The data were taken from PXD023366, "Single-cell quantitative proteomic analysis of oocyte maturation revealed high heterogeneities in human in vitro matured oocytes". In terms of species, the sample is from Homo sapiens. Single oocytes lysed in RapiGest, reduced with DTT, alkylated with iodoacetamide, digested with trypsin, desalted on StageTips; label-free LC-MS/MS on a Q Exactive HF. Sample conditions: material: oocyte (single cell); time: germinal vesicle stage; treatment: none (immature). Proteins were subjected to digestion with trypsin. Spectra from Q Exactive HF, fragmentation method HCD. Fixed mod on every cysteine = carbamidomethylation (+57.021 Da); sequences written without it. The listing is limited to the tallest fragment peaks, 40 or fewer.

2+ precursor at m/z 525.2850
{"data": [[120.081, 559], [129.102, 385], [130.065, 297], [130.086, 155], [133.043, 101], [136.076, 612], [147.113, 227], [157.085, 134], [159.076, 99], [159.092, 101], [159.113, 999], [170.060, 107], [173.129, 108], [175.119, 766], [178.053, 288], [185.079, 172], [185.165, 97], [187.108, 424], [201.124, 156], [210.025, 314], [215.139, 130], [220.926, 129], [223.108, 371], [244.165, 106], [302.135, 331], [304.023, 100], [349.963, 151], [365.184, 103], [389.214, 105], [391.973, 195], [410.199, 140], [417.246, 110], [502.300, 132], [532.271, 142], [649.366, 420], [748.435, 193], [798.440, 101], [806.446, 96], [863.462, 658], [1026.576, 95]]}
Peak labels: 175.119 [y1] | 389.214 [y3] | 502.300 [y4] | 649.366 [y5] | 748.435 [y6] | 863.462 [y7] | 187.108 [b2] | 302.135 [b3] | 159.113 [a2] | 120.081 [Imm-F]
Shortlist: {"SVDVFLVDR": "99%"}
Mods: none; Calculated mass: 1048.5553 Da; Intensity explained: 46%; Protein match: Tudor domain-containing protein 6 (TDRD6, O60522); Protein's organism: Homo sapiens; Measured neutral mass: 1048.555 Da